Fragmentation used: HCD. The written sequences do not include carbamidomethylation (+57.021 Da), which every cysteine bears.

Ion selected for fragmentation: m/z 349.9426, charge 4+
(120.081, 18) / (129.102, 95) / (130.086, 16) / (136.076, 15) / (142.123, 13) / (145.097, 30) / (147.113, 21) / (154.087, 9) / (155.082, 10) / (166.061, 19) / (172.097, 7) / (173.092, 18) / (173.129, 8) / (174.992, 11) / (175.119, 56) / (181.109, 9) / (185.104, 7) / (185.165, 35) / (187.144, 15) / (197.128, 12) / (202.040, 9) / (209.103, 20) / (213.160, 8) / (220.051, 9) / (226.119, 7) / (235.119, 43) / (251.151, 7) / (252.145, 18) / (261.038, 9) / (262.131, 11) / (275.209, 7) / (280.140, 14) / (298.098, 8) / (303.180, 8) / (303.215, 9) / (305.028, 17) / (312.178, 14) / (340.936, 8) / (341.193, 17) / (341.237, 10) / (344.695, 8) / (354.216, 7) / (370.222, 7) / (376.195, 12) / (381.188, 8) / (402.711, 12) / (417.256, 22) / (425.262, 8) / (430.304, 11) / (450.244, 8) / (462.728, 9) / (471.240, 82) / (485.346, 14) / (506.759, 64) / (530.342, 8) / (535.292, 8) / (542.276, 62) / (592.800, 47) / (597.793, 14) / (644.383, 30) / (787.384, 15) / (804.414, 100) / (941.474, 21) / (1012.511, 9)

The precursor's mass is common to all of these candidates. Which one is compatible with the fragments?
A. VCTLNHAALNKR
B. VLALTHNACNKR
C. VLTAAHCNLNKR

VLTAAHCNLNKR, candidate C. b and y ions matched: 4 for A, 5 for B and 14 for C.

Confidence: 99%
Marked peaks: 804.414: y6, 471.240: y7^2, 506.759: y8^2, 542.276: y9^2, 175.119: y1, 592.800: y10^2, 185.165: a2, 644.383: y5, 145.097: int. TA-CO, 417.256: y3, 941.474: y7, 209.103: int. AH, 173.092: int. TA, 787.384: y6-NH3, 280.140: int. AAH, 402.711: y6^2, 155.082: int. TA-H2O, 181.109: int. AH-CO, 462.728: y7-NH3^2, 1012.511: y8, 303.215: y2, 530.342: y4, 213.160: b2, 381.188: int. TAAH, 298.098: int. HC